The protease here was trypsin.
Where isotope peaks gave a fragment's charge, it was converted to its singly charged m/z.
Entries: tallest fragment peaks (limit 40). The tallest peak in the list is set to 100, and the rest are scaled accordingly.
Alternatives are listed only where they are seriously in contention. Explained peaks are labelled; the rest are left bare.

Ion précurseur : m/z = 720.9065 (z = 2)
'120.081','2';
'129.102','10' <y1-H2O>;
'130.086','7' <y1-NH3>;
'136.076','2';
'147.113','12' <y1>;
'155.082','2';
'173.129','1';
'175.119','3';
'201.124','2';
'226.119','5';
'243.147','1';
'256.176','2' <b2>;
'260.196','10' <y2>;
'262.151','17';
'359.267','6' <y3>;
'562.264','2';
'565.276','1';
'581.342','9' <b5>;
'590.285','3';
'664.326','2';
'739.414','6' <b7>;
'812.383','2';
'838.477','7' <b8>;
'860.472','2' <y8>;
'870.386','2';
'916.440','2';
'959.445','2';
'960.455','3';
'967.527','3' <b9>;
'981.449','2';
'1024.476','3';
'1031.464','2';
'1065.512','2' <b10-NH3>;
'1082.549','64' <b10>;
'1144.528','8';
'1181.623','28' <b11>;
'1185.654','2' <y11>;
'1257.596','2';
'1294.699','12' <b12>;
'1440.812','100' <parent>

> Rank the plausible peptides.
1) RVPIDTGVEDVLK (0.99)

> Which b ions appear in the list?
b2, b5, b7, b8, b9, b10, b11 and b12.

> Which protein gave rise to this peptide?
39S ribosomal protein L37, mitochondrial (LOC113504867, A0A7E5WS78, Trichoplusia ni), residues 26 to 38.